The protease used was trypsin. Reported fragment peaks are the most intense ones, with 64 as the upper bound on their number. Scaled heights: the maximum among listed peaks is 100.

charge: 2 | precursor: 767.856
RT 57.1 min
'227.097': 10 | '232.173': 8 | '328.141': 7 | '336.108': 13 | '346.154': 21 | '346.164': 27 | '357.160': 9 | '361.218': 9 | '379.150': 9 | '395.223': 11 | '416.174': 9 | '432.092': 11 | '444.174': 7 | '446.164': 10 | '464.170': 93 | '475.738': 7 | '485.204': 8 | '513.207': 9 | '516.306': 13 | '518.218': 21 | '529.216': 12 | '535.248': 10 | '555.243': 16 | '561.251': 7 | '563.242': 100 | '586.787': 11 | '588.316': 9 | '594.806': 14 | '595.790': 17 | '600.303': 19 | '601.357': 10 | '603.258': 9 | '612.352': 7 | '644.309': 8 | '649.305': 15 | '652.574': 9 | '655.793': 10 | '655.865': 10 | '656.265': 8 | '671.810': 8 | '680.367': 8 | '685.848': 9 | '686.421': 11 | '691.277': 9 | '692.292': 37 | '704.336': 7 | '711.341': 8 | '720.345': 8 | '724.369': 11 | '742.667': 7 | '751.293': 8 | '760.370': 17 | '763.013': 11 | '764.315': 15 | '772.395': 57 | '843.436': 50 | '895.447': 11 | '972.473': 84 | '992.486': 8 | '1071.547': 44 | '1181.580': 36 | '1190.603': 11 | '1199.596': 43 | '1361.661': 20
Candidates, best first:
1. DGYQVEAPDNWLK (prob. 90%)
Modifications: none; Molecular formula: C69H99N17O23; Calculated mass: 1533.7100 Da; Intensity explained: 51%; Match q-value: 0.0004; Precursor neutral mass: 1533.697 Da; Order taken from the database: D1-Y3, P8-K13
Fragment ions: b4-H2O (446.16), b4 (464.17), internal PDNW (513.21), a5 (535.25), b5 (563.24), y10^2 (600.30), b6 (692.29), y6 (772.40), y7 (843.44), y8 (972.47), y9 (1071.55), y10-H2O (1181.58), y10 (1199.60)